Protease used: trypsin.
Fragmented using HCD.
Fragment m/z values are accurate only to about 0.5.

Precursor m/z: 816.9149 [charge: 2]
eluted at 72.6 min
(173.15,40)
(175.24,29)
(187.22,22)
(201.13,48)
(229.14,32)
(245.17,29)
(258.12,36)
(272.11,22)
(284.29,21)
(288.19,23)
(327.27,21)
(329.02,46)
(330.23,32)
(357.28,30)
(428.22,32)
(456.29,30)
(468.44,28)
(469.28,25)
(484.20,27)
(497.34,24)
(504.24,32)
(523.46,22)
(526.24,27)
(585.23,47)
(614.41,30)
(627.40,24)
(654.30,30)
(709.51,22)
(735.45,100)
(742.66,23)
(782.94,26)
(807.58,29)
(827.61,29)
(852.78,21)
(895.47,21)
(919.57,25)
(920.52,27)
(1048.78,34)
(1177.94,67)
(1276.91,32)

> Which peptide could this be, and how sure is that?
AEGVVEEALPNTTFR
Estimated confidence: 0.99

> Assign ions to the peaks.
mz,ion
173.15,a2
175.24,y1
201.13,b2
258.12,b3
357.28,b4
456.29,b5
585.23,b6
735.45,y6
919.57,y8
1048.78,y9
1177.94,y10
1276.91,y11

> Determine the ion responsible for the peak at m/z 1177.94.
m/z: 1177.94 | Ion: y10 | Description: the last 10 residues (EEALPNTTFR), charge 1+

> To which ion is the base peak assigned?
m/z 735.45 is assigned as y6, that is, the last 6 residues (PNTTFR), charge 1+.

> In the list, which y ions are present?
y1, y6, y8, y9, y10 and y11.